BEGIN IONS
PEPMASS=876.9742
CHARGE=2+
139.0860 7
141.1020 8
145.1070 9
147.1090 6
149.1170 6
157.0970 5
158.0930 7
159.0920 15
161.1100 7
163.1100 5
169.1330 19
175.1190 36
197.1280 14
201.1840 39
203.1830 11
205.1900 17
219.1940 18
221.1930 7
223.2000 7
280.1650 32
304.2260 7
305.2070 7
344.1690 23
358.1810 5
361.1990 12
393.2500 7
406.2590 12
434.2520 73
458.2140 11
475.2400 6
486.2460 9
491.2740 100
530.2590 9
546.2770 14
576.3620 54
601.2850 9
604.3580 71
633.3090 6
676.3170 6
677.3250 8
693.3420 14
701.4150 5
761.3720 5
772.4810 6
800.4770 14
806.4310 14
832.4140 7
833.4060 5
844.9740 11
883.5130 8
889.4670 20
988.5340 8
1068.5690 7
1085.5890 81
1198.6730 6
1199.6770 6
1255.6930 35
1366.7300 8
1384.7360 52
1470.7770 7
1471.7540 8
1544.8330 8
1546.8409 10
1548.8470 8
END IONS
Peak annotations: y1 at 175.12, y2 at 361.20, y3 at 475.24, y4 at 546.28, y5 at 693.34, y6 at 806.43, b1 at 434.25, b2 at 491.27, b3 at 604.36, b4 at 701.42, b5 at 800.48, y1-NH3 at 158.09, y2-NH3 at 344.17, y3-NH3 at 458.21, y5-NH3 at 676.32, y7-CH4SO at 889.47, y8-CH4SO at 988.53, y9-CH4SO at 1085.59, y10-CH4SO at 1198.67, y11-CH4SO at 1255.69, b6-CH4SO at 883.51, a1 at 406.26, a3 at 576.36, a5 at 772.48, prec-CH4SO++ at 844.97, internal-PV-CO at 169.13, internal-PV at 197.13, immonium W at 159.09, y10-CH4SO iso1 at 1199.68
Best candidate: (itraq8)-EGLPVM(ox)IFANWR
Certainty: 99%
Not ruled out: -
Modified residues: an iTRAQ 8-plex tag on the N-terminus and oxidation on M6
Matched intensity: 65%
Bonds covered: 11 of 11
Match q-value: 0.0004
Protein match: Acetyl-coa carboxylase (ACC1, B7G7S4)
Protein positions: 1827-1838
Residues whose order the peaks leave open: none

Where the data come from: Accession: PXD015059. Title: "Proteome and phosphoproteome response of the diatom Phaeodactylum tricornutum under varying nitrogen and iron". Material from Phaeodactylum tricornutum was analysed. Proteins were cut into peptides with trypsin. Instrument of acquisition: LTQ Orbitrap Velos.